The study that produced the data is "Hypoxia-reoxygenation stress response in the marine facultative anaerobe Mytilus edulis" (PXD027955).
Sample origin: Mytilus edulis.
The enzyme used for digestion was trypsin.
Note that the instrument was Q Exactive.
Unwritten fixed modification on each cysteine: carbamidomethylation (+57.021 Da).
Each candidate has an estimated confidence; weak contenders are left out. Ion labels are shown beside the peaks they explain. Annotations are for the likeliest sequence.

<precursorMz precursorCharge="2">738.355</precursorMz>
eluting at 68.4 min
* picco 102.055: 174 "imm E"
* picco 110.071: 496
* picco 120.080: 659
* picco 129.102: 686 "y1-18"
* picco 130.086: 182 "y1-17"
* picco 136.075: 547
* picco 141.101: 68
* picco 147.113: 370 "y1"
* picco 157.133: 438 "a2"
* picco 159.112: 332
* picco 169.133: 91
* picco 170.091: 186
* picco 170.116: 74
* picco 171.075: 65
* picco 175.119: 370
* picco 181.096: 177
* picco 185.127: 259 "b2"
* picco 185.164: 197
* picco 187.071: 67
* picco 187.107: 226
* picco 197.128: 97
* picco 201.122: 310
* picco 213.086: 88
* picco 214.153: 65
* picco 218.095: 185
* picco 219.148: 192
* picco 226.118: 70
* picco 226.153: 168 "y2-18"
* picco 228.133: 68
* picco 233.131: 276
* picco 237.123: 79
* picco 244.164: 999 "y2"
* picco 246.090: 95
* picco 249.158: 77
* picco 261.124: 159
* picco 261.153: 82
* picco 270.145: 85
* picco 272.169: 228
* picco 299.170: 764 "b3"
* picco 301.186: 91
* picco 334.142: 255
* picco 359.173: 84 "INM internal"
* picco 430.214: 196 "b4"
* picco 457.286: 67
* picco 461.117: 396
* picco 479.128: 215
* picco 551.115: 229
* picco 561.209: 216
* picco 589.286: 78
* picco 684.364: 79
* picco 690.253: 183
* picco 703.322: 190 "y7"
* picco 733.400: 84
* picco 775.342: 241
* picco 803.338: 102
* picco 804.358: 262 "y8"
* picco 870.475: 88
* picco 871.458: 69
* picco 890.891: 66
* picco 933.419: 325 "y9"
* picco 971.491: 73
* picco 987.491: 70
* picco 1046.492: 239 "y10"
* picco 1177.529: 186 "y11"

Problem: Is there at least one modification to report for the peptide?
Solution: No.

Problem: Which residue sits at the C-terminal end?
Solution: K, that is, lysine.

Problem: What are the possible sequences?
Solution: AINMLETGETGDPK, probability 99%

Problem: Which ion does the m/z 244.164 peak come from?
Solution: The peak at m/z 244.164 is assigned to y2, which represents the last 2 residues (PK), charge 1+.

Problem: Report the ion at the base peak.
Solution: The ion y2 gives the peak at m/z 244.164; it corresponds to the last 2 residues (PK), charge 1+.

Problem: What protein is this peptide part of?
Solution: Uncharacterized protein (MEDL_64518, A0A8S3V558), residues 156 to 169; the same sequence is also encoded elsewhere (other genes: 1).

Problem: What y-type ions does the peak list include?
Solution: y1, y2, y7, y8, y9, y10 and y11.